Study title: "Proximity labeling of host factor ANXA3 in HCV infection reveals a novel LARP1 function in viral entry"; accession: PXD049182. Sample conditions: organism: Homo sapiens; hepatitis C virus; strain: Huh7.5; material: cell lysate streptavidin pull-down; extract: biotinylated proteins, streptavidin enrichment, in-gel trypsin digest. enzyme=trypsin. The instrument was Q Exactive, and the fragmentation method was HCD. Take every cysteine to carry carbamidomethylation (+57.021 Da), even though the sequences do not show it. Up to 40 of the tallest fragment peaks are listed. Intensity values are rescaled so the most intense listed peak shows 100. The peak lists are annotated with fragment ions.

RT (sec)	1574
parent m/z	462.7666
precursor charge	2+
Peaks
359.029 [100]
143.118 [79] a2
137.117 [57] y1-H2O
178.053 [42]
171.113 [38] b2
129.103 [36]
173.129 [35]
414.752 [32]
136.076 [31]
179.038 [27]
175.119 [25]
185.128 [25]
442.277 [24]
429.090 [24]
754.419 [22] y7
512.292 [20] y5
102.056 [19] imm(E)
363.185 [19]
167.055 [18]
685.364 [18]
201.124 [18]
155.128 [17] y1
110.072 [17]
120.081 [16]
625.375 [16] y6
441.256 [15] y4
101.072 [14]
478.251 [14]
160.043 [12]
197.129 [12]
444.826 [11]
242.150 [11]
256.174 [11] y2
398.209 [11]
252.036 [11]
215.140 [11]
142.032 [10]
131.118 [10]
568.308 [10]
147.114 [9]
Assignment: AVELAANTK[+8.0142] [99%]
Chemical formula: C33[13C]6H69N9[15N]2O14 | Calculated mass: 923.5167 Da | Precursor mass error: +2.1 ppm | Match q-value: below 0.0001 | Protein match: Transketolase (TKT, P29401) | Order taken from the database: A1-V2, A6-N7